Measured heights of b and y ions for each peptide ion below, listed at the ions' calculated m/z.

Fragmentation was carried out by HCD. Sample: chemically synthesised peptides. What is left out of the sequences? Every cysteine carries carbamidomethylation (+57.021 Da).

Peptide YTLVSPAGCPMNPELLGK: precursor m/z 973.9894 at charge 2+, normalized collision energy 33
1569.776	7.3 [y(15)]
1470.708	56.3 [y(14)]
1383.676	100.0 [y(13)]
1291.581	1.8 [b(12)]
1286.623	12.7 [y(12)]
1215.586	36.4 [y(11)]
1158.565	14.6 [y(10)]
998.534	94.5 [y(9)]
949.445	3.6 [b(9)]
901.481	3.6 [y(8)]
770.441	21.8 [y(7)]
735.858	20.0 [y(14)++]
692.342	45.5 [y(13)++]
656.398	90.9 [y(6)]
579.786	3.6 [y(10)++]
564.303	14.6 [b(5)]
559.345	3.6 [y(5)]
499.771	3.6 [y(9)++]
477.271	18.2 [b(4)]
430.302	16.4 [y(4)]
378.202	41.8 [b(3)]
317.218	30.9 [y(3)]
265.118	58.2 [b(2)]
204.134	43.6 [y(2)]
147.113	7.3 [y(1)]

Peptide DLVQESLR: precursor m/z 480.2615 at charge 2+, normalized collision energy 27
731.405	55.0 [y(6)]
632.336	100.0 [y(5)]
504.278	44.0 [y(4)]
375.235	16.0 [y(3)]
366.206	25.0 [y(6)++]
328.187	12.0 [b(3)]
316.672	8.0 [y(5)++]
288.203	3.0 [y(2)]
229.118	92.0 [b(2)]
175.119	6.0 [y(1)]

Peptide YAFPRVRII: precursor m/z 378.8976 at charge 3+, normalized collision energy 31
753.509	2.0 [y(6)]
500.355	5.0 [y(4)]
486.311	100.0 [y(8)++]
450.793	30.0 [y(7)++]
401.287	1.0 [y(3)]
377.258	18.0 [y(6)++]
245.186	1.0 [y(2)]
235.108	2.0 [b(2)]
132.102	3.0 [y(1)]

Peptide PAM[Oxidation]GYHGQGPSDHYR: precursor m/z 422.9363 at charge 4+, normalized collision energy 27
1016.454	12.0 [y(9)]
831.374	48.0 [y(7)]
774.353	28.0 [y(6)]
760.820	16.0 [y(13)++]
687.303	92.0 [y(12)++]
677.300	48.0 [y(5)]
607.748	24.0 [b(12)++]
590.268	32.0 [y(4)]
577.260	64.0 [y(10)++]
536.217	16.0 [b(5)]
531.228	100.0 [y(14)+++]
508.731	84.0 [y(9)++]
507.549	80.0 [y(13)+++]
480.220	24.0 [y(8)++]
475.241	72.0 [y(3)]
458.538	40.0 [y(12)+++]
458.193	48.0 [b(9)++]
439.530	8.0 [y(11)+++]
429.682	12.0 [b(8)++]
416.191	92.0 [y(7)++]
387.680	44.0 [y(6)++]
385.176	40.0 [y(10)+++]
373.154	8.0 [b(4)]
365.652	12.0 [b(7)++]
338.182	76.0 [y(2)]
337.142	32.0 [b(6)++]
316.133	8.0 [b(3)]
295.638	12.0 [y(4)++]
238.124	68.0 [y(3)++]
175.119	24.0 [y(1)]
169.097	36.0 [b(2)]

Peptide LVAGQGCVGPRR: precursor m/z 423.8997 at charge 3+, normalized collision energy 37
801.415	7.0 [y(7)]
785.397	13.0 [b(8)]
744.393	3.0 [y(6)]
584.363	3.0 [y(5)]
578.804	16.0 [y(11)++]
529.270	100.0 [y(10)++]
493.751	34.0 [y(9)++]
485.294	6.0 [y(4)]
469.277	10.0 [b(5)]
465.240	7.0 [y(8)++]
428.273	6.0 [y(3)]
401.211	12.0 [y(7)++]
372.700	3.0 [y(6)++]
292.685	3.0 [y(5)++]
243.151	2.0 [y(4)++]
213.160	22.0 [b(2)]
175.119	45.0 [y(1)]

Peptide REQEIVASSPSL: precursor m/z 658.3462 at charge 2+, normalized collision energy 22
1184.591	2.0 [b(11)]
1000.506	87.0 [b(9)]
913.474	21.0 [b(8)]
826.442	21.0 [b(7)]
755.405	26.0 [b(6)]
660.356	8.0 [y(7)]
656.336	13.0 [b(5)]
592.799	7.0 [b(11)++]
561.288	15.0 [y(6)]
500.757	1.0 [b(9)++]
490.251	8.0 [y(5)]
457.241	1.0 [b(8)++]
413.725	6.0 [b(7)++]
403.219	20.0 [y(4)]
378.206	2.0 [b(6)++]
316.187	100.0 [y(3)]
219.134	2.0 [y(2)]

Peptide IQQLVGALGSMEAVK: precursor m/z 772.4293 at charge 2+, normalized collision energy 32
1302.709	14.0 [y(13)]
1174.650	20.0 [y(12)]
1061.566	41.0 [y(11)]
962.498	100.0 [y(10)]
905.476	12.0 [y(9)]
834.439	20.0 [y(8)]
721.355	28.0 [y(7)]
710.420	4.0 [b(7)]
664.333	6.0 [y(6)]
582.361	4.0 [b(5)]
577.301	6.0 [y(5)]
483.293	16.0 [b(4)]
453.242	2.0 [y(9)++]
446.261	6.0 [y(4)]
370.208	35.0 [b(3)]
317.218	7.0 [y(3)]
246.181	5.0 [y(2)]
242.150	28.0 [b(2)]
147.113	8.0 [y(1)]

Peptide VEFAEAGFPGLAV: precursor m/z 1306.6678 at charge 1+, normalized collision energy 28
1189.589	2.0 [b(12)]
1118.552	3.0 [b(11)]
1005.468	2.0 [b(10)]
851.393	22.0 [b(8)]
731.409	2.0 [y(8)]
704.325	20.0 [b(7)]
660.372	2.0 [y(7)]
647.304	5.0 [b(6)]
603.350	12.0 [y(6)]
576.266	5.0 [b(5)]
456.282	100.0 [y(5)]
447.224	4.0 [b(4)]
376.187	5.0 [b(3)]
302.207	1.0 [y(3)]
229.118	2.0 [b(2)]

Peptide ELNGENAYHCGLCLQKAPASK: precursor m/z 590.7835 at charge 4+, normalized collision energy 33
1332.676	6.5 [y(12)]
1172.646	8.1 [y(11)]
1002.540	16.1 [y(9)]
973.964	4.8 [y(17)++]
909.443	25.8 [y(16)++]
852.421	17.7 [y(15)++]
842.509	14.5 [y(8)]
816.903	50.0 [y(14)++]
816.351	4.8 [b(14)++]
744.361	4.8 [y(20)+++]
735.371	80.7 [y(13)++]
729.425	30.6 [y(7)]
706.667	25.8 [y(19)+++]
668.652	53.2 [y(18)+++]
666.842	53.2 [y(12)++]
649.645	9.7 [y(17)+++]
606.631	50.0 [y(16)+++]
601.367	46.8 [y(6)]
586.826	17.7 [y(11)++]
568.617	24.2 [y(15)+++]
544.938	24.2 [y(14)+++]
501.774	17.7 [y(9)++]
490.583	27.4 [y(13)+++]
473.272	59.7 [y(5)]
421.758	9.7 [y(8)++]
402.235	100.0 [y(4)]
305.182	8.1 [y(3)]
301.187	3.2 [y(6)++]
243.134	21.0 [b(2)]
234.145	35.5 [y(2)]
201.127	6.5 [y(6)+++]
147.113	37.1 [y(1)]